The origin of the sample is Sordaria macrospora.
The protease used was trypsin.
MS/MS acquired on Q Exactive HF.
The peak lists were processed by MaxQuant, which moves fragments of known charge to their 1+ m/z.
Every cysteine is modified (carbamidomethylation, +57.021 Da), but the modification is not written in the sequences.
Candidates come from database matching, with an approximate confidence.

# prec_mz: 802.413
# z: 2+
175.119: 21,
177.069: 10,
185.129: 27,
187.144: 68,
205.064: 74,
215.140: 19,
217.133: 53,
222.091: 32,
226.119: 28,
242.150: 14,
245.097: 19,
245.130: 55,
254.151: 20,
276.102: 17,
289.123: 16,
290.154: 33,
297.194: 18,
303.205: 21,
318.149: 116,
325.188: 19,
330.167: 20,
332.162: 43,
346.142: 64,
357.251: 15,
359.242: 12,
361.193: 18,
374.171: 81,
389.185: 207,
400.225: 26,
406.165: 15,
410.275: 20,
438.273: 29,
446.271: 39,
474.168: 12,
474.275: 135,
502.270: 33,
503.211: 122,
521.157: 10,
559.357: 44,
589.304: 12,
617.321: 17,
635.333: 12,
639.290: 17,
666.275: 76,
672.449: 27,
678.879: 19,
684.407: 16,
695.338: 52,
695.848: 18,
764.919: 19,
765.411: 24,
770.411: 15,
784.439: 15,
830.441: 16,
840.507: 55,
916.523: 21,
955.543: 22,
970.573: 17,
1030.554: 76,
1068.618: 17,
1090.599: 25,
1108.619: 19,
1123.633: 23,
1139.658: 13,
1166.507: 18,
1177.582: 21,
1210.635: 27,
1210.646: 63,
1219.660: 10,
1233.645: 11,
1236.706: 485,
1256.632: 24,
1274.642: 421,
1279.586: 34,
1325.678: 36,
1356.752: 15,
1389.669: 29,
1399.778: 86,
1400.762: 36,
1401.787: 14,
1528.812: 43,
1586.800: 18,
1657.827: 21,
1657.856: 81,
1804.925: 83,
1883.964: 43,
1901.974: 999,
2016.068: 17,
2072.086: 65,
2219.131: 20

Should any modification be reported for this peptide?
The answer is yes: oxidation on M5.

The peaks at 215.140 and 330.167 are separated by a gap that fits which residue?
Spacing 115.027 -> aspartate (D), residue mass 115.027.

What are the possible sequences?
TIDPM(+15.99)NDEILSALR (strong)

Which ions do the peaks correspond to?
175.12: y1; 187.14: a2; 215.14: b2; 330.17: b3; 359.24: y3; 446.27: y4; 559.36: y5; 589.30: y10^2; 672.45: y6; 695.34: y12^2; 770.41: prec-64^2; 916.52: y8; 1030.55: y9; 1177.58: y10; 1210.65: y11-64; 1256.63: y11-18; 1274.64: y11; 1325.68: y12-64; 1389.67: y12

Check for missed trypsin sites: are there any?
Missed cleavages: none.

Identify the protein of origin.
Transport protein USO1 (SMACR_09359, A0A8S8ZFR5), residues 502 to 515.